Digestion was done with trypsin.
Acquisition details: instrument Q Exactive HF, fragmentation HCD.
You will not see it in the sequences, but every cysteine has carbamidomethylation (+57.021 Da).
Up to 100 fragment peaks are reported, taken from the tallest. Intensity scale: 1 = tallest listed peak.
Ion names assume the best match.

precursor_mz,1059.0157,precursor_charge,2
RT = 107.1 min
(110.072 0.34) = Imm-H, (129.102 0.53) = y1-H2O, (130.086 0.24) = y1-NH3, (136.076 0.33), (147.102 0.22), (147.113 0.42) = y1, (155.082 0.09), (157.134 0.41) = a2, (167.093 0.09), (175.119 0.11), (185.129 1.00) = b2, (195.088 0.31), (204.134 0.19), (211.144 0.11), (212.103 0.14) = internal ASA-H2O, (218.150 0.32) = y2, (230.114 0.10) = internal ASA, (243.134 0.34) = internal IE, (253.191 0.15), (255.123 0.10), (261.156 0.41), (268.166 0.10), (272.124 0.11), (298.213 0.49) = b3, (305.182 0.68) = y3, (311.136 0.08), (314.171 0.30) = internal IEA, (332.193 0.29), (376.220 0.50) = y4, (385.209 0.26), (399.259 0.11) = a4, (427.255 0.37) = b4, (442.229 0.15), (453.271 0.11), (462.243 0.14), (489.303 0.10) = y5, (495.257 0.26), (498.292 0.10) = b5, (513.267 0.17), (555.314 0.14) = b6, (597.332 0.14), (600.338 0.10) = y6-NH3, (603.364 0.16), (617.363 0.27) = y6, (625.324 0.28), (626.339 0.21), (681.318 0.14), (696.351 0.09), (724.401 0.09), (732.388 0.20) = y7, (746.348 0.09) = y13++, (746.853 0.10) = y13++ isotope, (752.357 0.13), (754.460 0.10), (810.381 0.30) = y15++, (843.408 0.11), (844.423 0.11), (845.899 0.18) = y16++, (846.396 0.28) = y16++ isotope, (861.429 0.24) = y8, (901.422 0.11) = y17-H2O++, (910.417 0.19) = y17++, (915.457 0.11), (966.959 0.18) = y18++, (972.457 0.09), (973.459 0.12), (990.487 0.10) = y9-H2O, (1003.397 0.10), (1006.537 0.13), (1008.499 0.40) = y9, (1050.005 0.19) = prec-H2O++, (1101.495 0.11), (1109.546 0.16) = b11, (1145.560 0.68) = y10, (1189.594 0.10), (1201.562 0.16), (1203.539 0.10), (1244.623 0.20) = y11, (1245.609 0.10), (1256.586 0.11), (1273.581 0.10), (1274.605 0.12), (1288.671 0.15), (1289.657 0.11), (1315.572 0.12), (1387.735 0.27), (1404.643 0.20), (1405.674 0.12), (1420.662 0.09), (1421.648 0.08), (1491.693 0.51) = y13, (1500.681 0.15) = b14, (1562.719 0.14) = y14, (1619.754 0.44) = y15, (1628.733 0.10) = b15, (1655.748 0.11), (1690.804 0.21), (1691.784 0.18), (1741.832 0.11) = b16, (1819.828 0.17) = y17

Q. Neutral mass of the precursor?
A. 2116.017 Da, where the mass equals 2 times (m/z − 1.00728).

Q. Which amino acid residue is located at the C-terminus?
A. K (lysine).

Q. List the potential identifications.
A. ALIEAGASCVHFEDQLASAK (confidence 90%)

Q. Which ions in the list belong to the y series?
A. y1, y2, y3, y4, y5, y6, y7, y8, y9, y10, y11, y13, y14, y15, y16, y17 and y18.

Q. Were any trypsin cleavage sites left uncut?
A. None present.

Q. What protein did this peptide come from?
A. isocitrate lyase (CHLRE_06g282800v5, A8J244), residues 157 to 176; it is shared, with other genes numbering 1.

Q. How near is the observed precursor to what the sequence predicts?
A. m/z calculated: 1059.0202. Resulting error: -4.3 ppm.